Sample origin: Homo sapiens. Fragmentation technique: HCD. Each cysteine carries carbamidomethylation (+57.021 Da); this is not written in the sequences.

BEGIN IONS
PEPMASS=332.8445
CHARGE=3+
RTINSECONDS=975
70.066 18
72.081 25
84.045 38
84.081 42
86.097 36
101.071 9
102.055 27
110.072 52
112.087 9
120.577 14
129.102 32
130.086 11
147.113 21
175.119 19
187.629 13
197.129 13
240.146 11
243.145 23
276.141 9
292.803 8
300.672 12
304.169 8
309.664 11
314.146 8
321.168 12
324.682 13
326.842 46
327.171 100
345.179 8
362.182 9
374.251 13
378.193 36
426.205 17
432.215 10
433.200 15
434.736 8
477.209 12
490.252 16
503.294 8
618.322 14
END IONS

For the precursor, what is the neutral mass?
With 1.00728 as the proton mass, (m/z − 1.00728) × 3 = 995.512 Da.

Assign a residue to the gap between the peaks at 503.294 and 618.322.
The gap comes to 115.028. The residue that fits is aspartate (D), residue mass 115.027.

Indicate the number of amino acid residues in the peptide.
A total of 8 residues.

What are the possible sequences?
QLHDEARK
Posterior probability: 0.90

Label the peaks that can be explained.
- y(1), 147.113
- y(3), 374.251
- y(3)(2+), 187.629
- y(4), 503.294
- y(5), 618.322
- y(5)(2+), 309.664
- y(6)(2+), 378.193
- y(7)(2+), 434.736
- y(1)-H2O, 129.102
- y(1)-NH3, 130.086
- y(4)-H2O(2+), 243.145
- b(3)-NH3, 362.182
- b(4)-NH3, 477.209
- a(1), 101.071
- parent-H2O(3+), 326.842
- parent-NH3(3+), 327.171
- imm(E-H2O), 84.045
- imm(K-NH3), 84.081
- imm(L/I), 86.097
- imm(E), 102.055
- imm(H), 110.072
- imm(R-NH3), 112.087

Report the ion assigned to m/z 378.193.
m/z 378.193 corresponds to y(6)(2+), i.e. the last 6 residues (HDEARK), charge 2+.